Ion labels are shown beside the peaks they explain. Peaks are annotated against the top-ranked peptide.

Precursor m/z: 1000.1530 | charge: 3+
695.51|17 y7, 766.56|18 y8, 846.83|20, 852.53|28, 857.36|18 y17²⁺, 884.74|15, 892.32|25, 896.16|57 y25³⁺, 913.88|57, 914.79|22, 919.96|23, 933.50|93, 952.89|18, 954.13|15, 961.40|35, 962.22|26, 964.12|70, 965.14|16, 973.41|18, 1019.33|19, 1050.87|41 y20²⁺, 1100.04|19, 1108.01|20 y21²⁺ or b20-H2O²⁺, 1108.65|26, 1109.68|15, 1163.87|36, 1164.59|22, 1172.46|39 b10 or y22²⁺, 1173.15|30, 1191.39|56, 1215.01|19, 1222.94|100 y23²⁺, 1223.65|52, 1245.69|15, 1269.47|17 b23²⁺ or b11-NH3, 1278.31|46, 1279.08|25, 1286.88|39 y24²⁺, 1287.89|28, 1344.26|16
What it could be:
- ELALQTQDLC[Carbamidomethyl]NNIGHHM[Oxidation]GLAAYASIGGK [90%]
Monoisotopic mass: 2997.4437 Da | Explained intensity: 29% | Cleavages seen: 7 of 27 | From protein: Probable eukaryotic initiation factor 4A (TCDM_08391, V5ASE8) | Residues: 102-129 | Precursor neutral mass: 2997.437 Da

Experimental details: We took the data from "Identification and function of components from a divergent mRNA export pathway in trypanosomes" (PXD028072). Species: Trypanosoma cruzi Dm28c. Conditions of this sample: strain: Dm28c; treatment: pull-down bait TceIF4AIII. Protease used: trypsin. The instrument was LTQ Orbitrap XL ETD. Low-resolution MS/MS; allow 0.5 m/z on fragment masses.